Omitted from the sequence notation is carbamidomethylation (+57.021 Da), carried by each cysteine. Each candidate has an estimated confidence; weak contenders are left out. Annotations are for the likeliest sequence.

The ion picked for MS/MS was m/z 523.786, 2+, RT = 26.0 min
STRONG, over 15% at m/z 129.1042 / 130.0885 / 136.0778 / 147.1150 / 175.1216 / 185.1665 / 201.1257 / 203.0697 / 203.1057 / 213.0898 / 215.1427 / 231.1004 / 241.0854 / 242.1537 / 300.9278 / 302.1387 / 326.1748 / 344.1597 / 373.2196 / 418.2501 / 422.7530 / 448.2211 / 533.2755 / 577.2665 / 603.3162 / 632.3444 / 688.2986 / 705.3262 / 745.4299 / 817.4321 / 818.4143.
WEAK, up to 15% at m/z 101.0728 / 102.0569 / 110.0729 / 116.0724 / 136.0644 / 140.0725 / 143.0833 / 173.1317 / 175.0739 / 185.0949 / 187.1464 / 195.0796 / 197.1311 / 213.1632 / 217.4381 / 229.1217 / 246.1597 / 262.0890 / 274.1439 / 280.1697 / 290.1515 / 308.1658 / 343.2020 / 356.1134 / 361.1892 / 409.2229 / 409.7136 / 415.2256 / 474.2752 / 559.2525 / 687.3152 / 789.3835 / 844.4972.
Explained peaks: 175.07 (a(2)) | 175.12 (y(1)) | 203.07 (b(2)) | 274.14 (a(3)) | 290.15 (y(2)) | 302.14 (b(3)) | 308.17 (y(5)-NH3++) | 343.20 (VDK internal) | 373.22 (y(6)++) | 415.23 (b(4)) | 418.25 (y(3)) | 422.75 (y(7)++) | 533.28 (y(4)) | 632.34 (y(5)) | 745.43 (y(6)) | 844.50 (y(7))
Putative peptide: SDVIVDKDR
How sure: 99%
Modified residues: none; Calculated mass: 1045.5404 Da; Share of listed intensity explained: 38%; Bond coverage: 7 of 8; Measured neutral mass: 1045.557 Da; Order not fixed by the main ion series: S1-D2

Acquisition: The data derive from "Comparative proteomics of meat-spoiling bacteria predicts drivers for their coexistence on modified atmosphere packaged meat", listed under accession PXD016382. Proteins were proteolysed with trypsin. Tandem mass spectra were obtained on Q Exactive HF-X by means of HCD fragmentation.